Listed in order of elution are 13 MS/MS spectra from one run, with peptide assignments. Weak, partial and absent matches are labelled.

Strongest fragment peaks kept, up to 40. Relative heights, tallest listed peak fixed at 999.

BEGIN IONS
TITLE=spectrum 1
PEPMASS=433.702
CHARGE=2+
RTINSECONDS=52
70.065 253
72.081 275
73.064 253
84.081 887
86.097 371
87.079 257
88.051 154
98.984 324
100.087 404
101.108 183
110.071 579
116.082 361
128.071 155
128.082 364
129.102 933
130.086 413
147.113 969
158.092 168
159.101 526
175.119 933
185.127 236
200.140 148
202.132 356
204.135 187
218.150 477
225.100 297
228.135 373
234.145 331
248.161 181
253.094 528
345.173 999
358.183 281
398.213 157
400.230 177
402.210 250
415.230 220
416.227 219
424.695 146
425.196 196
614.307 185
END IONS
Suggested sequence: DHC[Carbamidomethyl]VAHK [favoured]
What each peak is: 72.081 [immonium V], 84.081 [immonium K-NH3], 101.108 [immonium K], 110.071 [immonium H], 129.102 [y1-H2O], 130.086 [y1-NH3], 147.113 [y1], 225.100 [a2], 253.094 [b2], 424.695 [precursor-H2O(2+)], 614.307 [y5]

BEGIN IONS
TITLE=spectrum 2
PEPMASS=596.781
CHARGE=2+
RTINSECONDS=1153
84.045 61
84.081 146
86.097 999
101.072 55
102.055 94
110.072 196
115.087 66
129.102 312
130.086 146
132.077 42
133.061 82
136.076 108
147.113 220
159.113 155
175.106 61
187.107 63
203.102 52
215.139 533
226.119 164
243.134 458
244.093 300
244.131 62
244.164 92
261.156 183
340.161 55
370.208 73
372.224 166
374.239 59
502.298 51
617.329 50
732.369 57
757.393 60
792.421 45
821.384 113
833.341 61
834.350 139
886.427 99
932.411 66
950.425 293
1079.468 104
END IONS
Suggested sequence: IEEGM[Oxidation]DQINK [secure]
Modifications: oxidation on M5
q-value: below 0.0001
Order taken from the database: G4-M5
What each peak is: 84.045 [immonium E-H2O], 84.081 [immonium K-NH3], 86.097 [immonium L/I], 101.072 [immonium Q], 102.055 [immonium E], 129.102 [y1-H2O], 130.086 [y1-NH3], 147.113 [y1], 215.139 [a2], 243.134 [b2], 244.093 [internal-DQ], 244.131 [y2-NH3], 261.156 [y2], 374.239 [y3], 502.298 [y4], 617.329 [y5], 821.384 [y7], 886.427 [y8-CH4SO], 932.411 [b8], 950.425 [y8], 1079.468 [y9]

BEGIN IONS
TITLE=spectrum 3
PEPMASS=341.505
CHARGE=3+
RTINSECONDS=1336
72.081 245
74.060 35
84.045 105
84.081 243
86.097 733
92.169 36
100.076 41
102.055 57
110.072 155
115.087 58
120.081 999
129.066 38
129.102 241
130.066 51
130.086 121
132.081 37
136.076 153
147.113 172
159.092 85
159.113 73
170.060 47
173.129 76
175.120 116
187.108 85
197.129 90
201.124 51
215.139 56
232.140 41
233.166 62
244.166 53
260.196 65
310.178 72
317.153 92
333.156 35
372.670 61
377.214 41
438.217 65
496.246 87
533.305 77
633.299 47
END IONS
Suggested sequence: FLEHGEYK [secure]
Modifications: none
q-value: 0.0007
Taxon: Mus musculus
Order taken from the database: L2-E3, G5-E6
What each peak is: 74.060 [y1(2+)], 84.045 [immonium E-H2O], 84.081 [immonium K-NH3], 86.097 [immonium L/I], 102.055 [immonium E], 110.072 [immonium H], 120.081 [immonium F], 129.102 [y1-H2O], 130.086 [y1-NH3], 136.076 [immonium Y], 147.113 [y1], 233.166 [a2], 310.178 [y2], 317.153 [y5(2+)], 372.670 [y6-H2O(2+)], 438.217 [y7(2+)], 496.246 [y4], 633.299 [y5]

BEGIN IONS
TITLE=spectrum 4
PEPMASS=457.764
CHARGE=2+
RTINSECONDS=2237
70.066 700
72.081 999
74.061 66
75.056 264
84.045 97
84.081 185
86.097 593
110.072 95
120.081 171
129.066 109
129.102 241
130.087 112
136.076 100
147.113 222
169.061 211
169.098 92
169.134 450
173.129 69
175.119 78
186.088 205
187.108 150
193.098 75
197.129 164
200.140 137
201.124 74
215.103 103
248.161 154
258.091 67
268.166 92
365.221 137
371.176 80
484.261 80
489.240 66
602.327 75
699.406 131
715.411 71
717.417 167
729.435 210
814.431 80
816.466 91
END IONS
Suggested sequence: GQPC[Carbamidomethyl]ILVK [probable]
Modifications: carbamidomethylation on C4
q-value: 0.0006
Taxon: Mus musculus
Order taken from the database: G1-Q2, P3-V7
What each peak is: 70.066 [immonium P], 72.081 [immonium V], 84.045 [immonium Q-NH3], 84.081 [immonium K-NH3], 86.097 [immonium L/I], 129.102 [y1-H2O], 130.087 [y1-NH3], 147.113 [y1], 169.061 [b2-NH3], 186.088 [b2], 258.091 [internal-PC[Carbamidomethyl]], 365.221 [y6(2+)], 371.176 [internal-PC[Carbamidomethyl]I], 484.261 [internal-PC[Carbamidomethyl]IL], 729.435 [y6]

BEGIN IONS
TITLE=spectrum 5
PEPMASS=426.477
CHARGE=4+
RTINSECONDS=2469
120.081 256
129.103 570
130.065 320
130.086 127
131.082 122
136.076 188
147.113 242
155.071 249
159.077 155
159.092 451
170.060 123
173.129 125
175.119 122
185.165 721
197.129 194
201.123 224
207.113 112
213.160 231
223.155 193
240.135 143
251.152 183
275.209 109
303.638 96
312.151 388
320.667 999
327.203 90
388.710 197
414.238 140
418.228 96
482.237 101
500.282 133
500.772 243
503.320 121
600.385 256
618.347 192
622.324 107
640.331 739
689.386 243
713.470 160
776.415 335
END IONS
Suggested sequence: EKNQWQLSADDLKK [probable]
Modifications: none
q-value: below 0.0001
Taxon: Mus musculus
Order taken from the database: E1-L7, D11-L12
What each peak is: 129.103 [y1-H2O], 130.086 [y1-NH3], 147.113 [y1], 159.092 [immonium W], 240.135 [b2-H2O], 275.209 [y2], 388.710 [y7(2+)], 482.237 [b4-H2O], 500.282 [y9-H2O(2+)], 500.772 [y9-NH3(2+)], 503.320 [y4], 618.347 [y5], 689.386 [y6], 776.415 [y7]

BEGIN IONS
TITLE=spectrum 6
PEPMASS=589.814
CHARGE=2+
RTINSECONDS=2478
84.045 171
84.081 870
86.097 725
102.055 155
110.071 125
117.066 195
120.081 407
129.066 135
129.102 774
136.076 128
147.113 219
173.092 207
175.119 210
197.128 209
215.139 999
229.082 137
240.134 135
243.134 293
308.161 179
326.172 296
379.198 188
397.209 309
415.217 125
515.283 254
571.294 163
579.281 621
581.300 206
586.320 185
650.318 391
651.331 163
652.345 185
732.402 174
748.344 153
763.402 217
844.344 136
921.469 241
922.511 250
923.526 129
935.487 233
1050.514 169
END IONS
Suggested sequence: EITALAPSTM[Oxidation]K isolated at M+1 [probable]
Modifications: oxidation on M10
Order taken from the database: E1-I2, T3-A4, P7-M10
What each peak is: 84.045 [immonium E-H2O], 84.081 [immonium K-NH3], 86.097 [immonium L/I], 102.055 [a1], 129.102 [y1-H2O], 147.113 [y1], 173.092 [internal-TA], 215.139 [a2], 243.134 [b2], 326.172 [b3-H2O], 397.209 [b4-H2O], 415.217 [b4], 515.283 [y5-CH4SO], 579.281 [y5], 586.320 [y6-CH4SO], 650.318 [y6], 763.402 [y7], 935.487 [y9]

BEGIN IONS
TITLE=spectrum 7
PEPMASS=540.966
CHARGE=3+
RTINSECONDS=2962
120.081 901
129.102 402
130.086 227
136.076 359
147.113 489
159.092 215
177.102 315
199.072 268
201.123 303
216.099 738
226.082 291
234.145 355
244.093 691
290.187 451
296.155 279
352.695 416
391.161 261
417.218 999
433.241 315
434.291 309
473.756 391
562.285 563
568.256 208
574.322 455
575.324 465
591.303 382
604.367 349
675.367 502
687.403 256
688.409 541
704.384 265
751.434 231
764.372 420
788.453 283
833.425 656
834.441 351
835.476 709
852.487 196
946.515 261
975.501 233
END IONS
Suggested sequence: HRPEALELLEAQSK [secure]
Modifications: none
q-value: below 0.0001
Taxon: Mus musculus
Order taken from the database: H1-A5, A11-Q12
What each peak is: 129.102 [y1-H2O], 130.086 [y1-NH3], 147.113 [y1], 234.145 [y2], 296.155 [b5(2+)], 352.695 [b6(2+)], 417.218 [b7(2+)], 433.241 [y4], 473.756 [b8(2+)], 562.285 [y5], 591.303 [b5], 675.367 [y6], 704.384 [b6], 788.453 [y7], 833.425 [b7], 946.515 [b8]

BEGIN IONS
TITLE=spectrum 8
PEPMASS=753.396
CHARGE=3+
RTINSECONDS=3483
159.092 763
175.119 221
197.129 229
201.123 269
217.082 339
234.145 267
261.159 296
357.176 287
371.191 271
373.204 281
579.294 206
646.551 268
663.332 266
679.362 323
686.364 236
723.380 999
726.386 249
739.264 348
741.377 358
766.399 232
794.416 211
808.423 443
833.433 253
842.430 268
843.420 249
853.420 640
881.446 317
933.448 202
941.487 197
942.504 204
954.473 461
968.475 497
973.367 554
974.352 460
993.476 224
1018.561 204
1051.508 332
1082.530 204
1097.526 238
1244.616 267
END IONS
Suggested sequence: GPTGPPSTLPLGTQTSSGSSTLSK [probable]
Modifications: none
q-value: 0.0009
Taxon: Mus musculus
Order taken from the database: G1-L9, P10-L11, G12-T13, G18-L22, S23-K24
What each peak is: 234.145 [y2], 679.362 [y7], 766.399 [y8], 808.423 [b9], 853.420 [y9], 954.473 [y10], 1018.561 [b11], 1082.530 [y11]

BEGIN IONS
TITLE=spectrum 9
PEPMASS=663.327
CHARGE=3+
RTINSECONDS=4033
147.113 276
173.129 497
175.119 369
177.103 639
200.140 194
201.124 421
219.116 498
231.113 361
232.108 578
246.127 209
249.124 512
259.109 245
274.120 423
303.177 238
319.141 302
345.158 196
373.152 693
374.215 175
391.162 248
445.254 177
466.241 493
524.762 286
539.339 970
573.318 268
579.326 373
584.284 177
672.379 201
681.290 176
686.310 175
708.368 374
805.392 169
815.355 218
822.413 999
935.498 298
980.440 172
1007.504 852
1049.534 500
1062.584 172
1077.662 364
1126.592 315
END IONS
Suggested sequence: HQAFMAELAANKDWLDK [uncertain]
What each peak is: 147.113 [y1], 686.310 [b6], 815.355 [b7]

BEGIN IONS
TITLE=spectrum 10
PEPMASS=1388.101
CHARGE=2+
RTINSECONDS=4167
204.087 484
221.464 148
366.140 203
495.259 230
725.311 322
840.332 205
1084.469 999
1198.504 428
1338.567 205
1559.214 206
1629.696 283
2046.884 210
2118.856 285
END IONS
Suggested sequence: TSQQNVSNASEGSTWNPFDDDNFSK [probable]
Modifications: none
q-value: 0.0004
Taxon: Mus musculus
Order taken from the database: T1-E11, G12-W15, P17-F18, N22-K25
What each peak is: 495.259 [y4], 725.311 [y6], 840.332 [y7], 1084.469 [y9], 1198.504 [y10], 1629.696 [y14]

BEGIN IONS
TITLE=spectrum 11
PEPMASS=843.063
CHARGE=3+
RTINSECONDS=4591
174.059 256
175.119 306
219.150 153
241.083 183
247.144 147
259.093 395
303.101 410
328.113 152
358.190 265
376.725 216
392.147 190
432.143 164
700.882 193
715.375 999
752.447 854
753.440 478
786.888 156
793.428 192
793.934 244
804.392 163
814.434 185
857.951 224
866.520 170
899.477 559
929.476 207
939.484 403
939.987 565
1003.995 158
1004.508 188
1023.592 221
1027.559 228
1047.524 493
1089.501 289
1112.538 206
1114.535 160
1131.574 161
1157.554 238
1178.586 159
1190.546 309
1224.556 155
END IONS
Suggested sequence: FKYPNTAC[Carbamidomethyl]ELLTC[Carbamidomethyl]DVPQISDR [probable]
Modifications: carbamidomethylation on C8 and carbamidomethylation on C13
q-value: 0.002
Taxon: Mus musculus
Order taken from the database: F1-L11, P16-D20
What each peak is: 175.119 [y1], 358.190 [y6(2+)], 715.375 [y6], 814.434 [y7], 929.476 [y8], 1089.501 [y9], 1190.546 [y10]

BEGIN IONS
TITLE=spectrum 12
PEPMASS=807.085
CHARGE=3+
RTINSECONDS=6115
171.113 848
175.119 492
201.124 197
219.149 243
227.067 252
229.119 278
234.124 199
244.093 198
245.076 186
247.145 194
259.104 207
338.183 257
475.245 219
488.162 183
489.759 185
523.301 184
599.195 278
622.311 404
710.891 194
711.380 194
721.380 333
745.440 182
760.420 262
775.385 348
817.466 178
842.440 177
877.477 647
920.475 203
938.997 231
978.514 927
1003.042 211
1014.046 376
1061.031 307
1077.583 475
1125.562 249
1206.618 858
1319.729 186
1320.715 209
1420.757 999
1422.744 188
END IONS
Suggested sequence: GIEDEQDLVTLEVTGVVFHYR [secure]
Modifications: none
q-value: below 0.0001
Taxon: Mus musculus
Order taken from the database: G1-I2, E3-D4, E5-L8, G15-V16
What each peak is: 171.113 [b2], 175.119 [y1], 201.124 [internal-VT], 219.149 [internal-VF-CO], 227.067 [internal-ED-H2O], 229.119 [internal-DL], 244.093 [internal-QD], 245.076 [internal-ED], 247.145 [internal-VF], 338.183 [y2], 475.245 [y3], 488.162 [internal-DEQD], 489.759 [y8(2+)], 622.311 [y4], 710.891 [y12(2+)], 721.380 [y5], 760.420 [y13(2+)], 877.477 [y7], 978.514 [y8], 1003.042 [y17(2+)], 1077.583 [y9], 1206.618 [y10], 1319.729 [y11], 1420.757 [y12]

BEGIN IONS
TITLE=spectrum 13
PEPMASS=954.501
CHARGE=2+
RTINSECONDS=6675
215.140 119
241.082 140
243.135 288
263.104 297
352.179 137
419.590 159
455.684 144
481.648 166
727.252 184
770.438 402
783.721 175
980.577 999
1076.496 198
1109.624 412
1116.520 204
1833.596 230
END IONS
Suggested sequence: DFFFELEPLPGAVEAVK [probable]
Modifications: none
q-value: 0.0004
Taxon: Mus musculus
Order taken from the database: D1-F2, F3-L6, P8-L9, P10-K17
What each peak is: 215.140 [internal-EL-CO], 243.135 [internal-EL], 263.104 [b2], 770.438 [y8], 980.577 [y10], 1109.624 [y11]

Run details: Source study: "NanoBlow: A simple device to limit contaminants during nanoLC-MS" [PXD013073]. This sample is of Mus musculus origin. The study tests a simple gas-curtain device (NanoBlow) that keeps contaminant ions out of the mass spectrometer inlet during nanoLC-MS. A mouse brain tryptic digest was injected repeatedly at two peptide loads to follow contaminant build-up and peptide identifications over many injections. Sample details: material: brain tryptic digest; dose: 100 ng peptide injected. Digestion enzyme: trypsin. Fragmentation: HCD; instrument: Q Exactive.